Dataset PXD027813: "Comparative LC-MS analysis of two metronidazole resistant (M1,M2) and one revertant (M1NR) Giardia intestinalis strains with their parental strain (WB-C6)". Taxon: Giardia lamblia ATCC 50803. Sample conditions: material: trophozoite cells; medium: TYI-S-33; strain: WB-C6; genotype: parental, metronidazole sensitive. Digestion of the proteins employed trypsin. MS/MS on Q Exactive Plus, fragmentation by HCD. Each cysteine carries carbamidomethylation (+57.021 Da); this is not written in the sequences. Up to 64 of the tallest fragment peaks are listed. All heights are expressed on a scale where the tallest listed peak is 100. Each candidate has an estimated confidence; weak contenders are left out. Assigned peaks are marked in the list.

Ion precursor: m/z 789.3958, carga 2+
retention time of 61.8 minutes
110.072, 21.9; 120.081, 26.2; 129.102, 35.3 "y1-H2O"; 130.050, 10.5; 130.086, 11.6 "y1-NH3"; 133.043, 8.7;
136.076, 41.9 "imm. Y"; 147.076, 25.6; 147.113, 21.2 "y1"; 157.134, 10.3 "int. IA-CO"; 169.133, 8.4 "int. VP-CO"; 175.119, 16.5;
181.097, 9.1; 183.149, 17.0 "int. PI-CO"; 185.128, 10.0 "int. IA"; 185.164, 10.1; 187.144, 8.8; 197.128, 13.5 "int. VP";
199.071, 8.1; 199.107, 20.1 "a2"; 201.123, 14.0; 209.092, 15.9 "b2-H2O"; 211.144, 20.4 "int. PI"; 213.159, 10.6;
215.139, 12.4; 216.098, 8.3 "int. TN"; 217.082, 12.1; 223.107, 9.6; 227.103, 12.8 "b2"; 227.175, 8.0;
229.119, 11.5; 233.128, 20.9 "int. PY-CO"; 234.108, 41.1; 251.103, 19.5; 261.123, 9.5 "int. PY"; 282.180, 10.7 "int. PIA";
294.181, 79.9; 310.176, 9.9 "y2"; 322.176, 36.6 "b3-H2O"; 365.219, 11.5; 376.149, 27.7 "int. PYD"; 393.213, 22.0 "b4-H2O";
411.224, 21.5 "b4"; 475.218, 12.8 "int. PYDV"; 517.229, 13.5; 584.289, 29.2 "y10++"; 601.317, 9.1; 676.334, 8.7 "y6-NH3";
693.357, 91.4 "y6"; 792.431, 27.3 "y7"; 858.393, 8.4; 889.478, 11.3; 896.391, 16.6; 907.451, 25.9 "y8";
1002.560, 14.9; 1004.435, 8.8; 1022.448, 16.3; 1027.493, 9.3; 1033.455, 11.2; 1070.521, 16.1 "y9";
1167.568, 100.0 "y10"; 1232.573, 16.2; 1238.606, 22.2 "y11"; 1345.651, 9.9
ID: EPIAPYDVPTNAYK - firm
Formula: C73H108N16O23 | Explained intensity: 59% | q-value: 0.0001 | Neutral mass: 1576.777 Da